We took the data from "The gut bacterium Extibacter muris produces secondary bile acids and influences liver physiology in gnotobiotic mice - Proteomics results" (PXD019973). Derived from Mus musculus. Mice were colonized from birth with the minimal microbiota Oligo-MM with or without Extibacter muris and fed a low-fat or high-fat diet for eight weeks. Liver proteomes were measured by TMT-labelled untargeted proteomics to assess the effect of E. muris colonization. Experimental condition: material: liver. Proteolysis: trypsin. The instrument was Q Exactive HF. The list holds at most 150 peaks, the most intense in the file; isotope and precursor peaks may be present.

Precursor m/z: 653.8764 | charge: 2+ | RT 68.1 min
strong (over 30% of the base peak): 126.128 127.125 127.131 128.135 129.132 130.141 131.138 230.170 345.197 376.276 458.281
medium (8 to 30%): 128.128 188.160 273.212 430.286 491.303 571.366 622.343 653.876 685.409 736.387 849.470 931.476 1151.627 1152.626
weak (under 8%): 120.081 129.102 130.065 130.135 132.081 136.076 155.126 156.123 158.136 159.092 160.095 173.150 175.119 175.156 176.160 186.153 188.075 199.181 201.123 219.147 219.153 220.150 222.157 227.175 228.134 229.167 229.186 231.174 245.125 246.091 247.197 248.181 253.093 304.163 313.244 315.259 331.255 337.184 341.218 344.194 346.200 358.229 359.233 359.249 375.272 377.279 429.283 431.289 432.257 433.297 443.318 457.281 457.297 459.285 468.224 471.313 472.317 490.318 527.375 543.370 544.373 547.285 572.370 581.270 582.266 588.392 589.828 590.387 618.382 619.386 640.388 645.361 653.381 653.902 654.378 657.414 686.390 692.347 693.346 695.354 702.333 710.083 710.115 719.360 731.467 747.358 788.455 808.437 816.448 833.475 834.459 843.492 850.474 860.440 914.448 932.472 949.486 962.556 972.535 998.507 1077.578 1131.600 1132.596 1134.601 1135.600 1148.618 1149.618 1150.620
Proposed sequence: [+229.1629]-DILNMDK[+229.1629]
ID confidence: high
Formula: C51[13C]8H101N11[15N]2O17S
Mass error: +1.1 ppm
Intensity explained: 85%
Protein's organism: Mus musculus
Precursor neutral mass: 1305.738 Da
Stretches of unproven order: none
Explained peaks:
376.276 y1
491.303 y2
622.343 y3
736.387 y4
849.470 y5
962.556 y6
345.197 b1
458.281 b2
571.366 b3
685.409 b4
816.448 b5
931.476 b6
359.249 y1-NH3
719.360 y4-NH3
914.448 b6-NH3
430.286 a2
543.370 a3
657.414 a4
788.455 a5
645.361 p-NH3²⁺
653.876 p²⁺
199.181 int(IL-CO)
227.175 int(IL)
228.134 int(LN)
246.091 int(NM)
341.218 int(ILN)
230.170 whole tag
126.128 reporter ion
127.125 reporter ion
127.131 reporter ion
128.128 reporter ion
128.135 reporter ion
129.132 reporter ion
130.135 reporter ion
130.141 reporter ion
131.138 reporter ion
231.174 whole tag iso1
346.200 b1 iso1
377.279 y1 iso1
431.289 a2 iso1
459.285 b2 iso1
544.373 a3 iso1
572.370 b3 iso1
654.378 p²⁺ iso1
850.474 y5 iso1
932.472 b6 iso1